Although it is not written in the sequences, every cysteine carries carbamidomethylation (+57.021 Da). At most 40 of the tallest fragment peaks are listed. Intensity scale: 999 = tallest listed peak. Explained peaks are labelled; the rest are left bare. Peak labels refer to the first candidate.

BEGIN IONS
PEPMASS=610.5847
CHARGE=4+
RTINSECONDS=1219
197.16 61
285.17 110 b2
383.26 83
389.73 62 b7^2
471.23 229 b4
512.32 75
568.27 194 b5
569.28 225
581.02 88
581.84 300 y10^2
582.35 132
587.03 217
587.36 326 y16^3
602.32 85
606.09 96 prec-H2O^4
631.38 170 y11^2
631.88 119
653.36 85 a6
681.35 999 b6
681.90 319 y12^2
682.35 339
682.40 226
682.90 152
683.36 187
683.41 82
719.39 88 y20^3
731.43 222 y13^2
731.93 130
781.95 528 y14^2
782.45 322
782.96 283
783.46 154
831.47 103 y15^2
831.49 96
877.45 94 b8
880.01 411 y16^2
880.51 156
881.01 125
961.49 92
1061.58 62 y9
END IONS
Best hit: FHGEPIPVTVTVTNNTEKTVKK (confidence 99%)
Precursor error: -3.0 ppm
Intensity explained: 56%
Backbone bonds with an ion: 11 of 21
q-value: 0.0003
Protein's organism: Homo sapiens
Order not fixed by the main ion series: F1-H2, G3-E4, N14-K22

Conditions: The sample was sourced from Homo sapiens. The sample: material: neural retina; clinical group: healthy (no visual impairment). The protease here was chymotrypsin. The measurements were made on timsTOF Pro 2. MS2 resolution: low (0.5 m/z tolerance).